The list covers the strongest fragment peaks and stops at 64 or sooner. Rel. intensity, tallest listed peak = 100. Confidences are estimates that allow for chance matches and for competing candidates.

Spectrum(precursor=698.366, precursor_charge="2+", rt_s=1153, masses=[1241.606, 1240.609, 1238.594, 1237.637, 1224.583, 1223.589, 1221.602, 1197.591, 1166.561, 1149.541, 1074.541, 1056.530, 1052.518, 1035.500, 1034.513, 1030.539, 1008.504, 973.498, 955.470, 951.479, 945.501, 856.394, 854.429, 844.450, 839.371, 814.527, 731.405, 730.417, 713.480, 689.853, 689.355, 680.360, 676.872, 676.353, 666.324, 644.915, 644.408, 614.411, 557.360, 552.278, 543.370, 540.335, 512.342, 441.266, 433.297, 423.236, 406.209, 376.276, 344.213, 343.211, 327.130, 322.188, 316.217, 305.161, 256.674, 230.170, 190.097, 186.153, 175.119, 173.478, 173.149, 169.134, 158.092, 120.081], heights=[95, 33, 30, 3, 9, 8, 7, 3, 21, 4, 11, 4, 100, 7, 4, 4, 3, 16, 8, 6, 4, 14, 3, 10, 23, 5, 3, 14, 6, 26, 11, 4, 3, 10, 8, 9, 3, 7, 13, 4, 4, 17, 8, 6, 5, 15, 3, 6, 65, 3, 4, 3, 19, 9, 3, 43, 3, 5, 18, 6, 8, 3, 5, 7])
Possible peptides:
* (+229.16)-NPVW(+3.99)NETFR	0.90
PTMs: a TMT 6/10/11-plex tag on the N-terminus and oxidation to kynurenine on W4 | Molecular formula: C60[13C]4H95N16[15N]O18 | Explained intensity: 59% | Backbone bonds with an ion: 8 of 8 | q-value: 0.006 | Observed mass: 1394.717 Da
Ion assignments: Imm-F 120.081; y1-NH3 158.092; y1 175.119; cleaved tag 230.170; y2-NH3 305.161; a1 316.217; y2 322.188; b1 344.213; y3-NH3 406.209; y3 423.236; b2 441.266; a3 512.342; b3 540.335; y4 552.278; y5 666.324; p-H2O^2 689.355; p-NH3^2 689.853; b4 730.417; y6-NH3 839.371; b5 844.450; y6 856.394; a6 945.501; y7 955.470; b6 973.498; y8-H2O 1034.513; y8-NH3 1035.500; y8 1052.518; b7-H2O 1056.530; b7 1074.541; b8 1221.602

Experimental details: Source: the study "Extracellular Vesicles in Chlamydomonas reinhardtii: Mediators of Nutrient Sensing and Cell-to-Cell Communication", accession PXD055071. The sample material stems from Chlamydomonas reinhardtii. Experimental condition: material: extracellular vesicles from culture medium. Proteolytic enzyme: trypsin. Instrument: Orbitrap Fusion; fragmentation: HCD.